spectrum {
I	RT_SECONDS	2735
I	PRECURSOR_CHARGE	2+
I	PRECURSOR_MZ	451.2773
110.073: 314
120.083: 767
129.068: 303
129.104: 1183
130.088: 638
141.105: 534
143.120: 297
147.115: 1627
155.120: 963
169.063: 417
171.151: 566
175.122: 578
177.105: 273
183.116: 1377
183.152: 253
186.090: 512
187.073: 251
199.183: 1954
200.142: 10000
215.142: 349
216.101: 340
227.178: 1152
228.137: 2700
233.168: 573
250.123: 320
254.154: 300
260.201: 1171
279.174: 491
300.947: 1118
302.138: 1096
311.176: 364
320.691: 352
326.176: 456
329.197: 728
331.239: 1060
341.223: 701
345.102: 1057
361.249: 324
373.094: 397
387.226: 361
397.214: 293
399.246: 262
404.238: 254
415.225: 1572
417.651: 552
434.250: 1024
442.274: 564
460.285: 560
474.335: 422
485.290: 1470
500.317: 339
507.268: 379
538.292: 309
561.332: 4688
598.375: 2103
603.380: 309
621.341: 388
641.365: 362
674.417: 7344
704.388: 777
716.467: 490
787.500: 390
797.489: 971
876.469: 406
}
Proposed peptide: NLITEAIK (0.99)
PTMs: none; Molecular formula: C40H72N10O13; Precursor error: +13.3 ppm; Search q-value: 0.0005; Stretches of unproven order: none
Peak labels:
y1 147.115
y2 260.201
y3 331.239
y4 460.285
y5 561.332
y6 674.417
y7 787.500
b2 228.137
b3 341.223
b4 442.274
y1-H2O 129.104
y1-NH3 130.088
y6-NH3++ 329.197
a2 200.142
int LI-CO 199.183
int IT 215.142
int LI 227.178
int TEA 302.138
int ITEA 415.225

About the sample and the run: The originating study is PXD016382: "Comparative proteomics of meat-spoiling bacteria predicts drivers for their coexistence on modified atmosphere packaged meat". Sample conditions: material: bacterial cells; medium: meat simulation medium; time: exponential growth phase. Protein cleavage by trypsin. The spectra come from Q Exactive HF-X, and fragmentation was by HCD.